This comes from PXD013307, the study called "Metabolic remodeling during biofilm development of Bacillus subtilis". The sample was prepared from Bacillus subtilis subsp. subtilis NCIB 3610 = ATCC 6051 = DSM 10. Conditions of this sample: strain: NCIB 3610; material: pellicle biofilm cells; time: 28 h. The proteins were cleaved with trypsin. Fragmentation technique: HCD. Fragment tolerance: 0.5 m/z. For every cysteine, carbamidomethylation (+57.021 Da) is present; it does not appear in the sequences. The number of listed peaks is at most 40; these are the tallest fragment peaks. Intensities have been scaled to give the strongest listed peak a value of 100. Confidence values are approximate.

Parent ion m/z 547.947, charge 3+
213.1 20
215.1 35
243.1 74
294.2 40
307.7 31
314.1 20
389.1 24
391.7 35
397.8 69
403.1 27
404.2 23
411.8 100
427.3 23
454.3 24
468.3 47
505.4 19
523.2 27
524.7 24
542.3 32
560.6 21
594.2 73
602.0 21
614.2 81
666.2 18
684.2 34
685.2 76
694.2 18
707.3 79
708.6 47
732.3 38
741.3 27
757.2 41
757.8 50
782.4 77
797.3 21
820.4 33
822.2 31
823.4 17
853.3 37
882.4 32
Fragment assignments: {"294.2": "y2 +FK", "523.2": "y4 +TQ", "594.2": "y5 +A", "707.3": "y6 +I", "820.4": "y7 +L", "708.6": "y13^2", "757.8": "y14^2 +P", "505.4": "y14^3", "685.2": "b7", "822.2": "b8 +H", "411.8": "b8^2", "468.3": "b9^2 +L", "524.7": "b10^2 +I", "560.6": "b11^2 +A", "602.0": "b12-H2O^2", "403.1": "b8-NH3^2 or b8-H2O^2", "823.4": "b8 isotope"}
Best hit: KPDDDGGHLIATQFK, 99%
Formula: C72H112N20O24
Monoisotopic mass: 1640.8158 Da
Cleavages seen: 8 of 14
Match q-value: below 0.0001
From protein: Toxin YeeF (yeeF, O31506)
Residues: 574-588
Protein's organism: Bacillus subtilis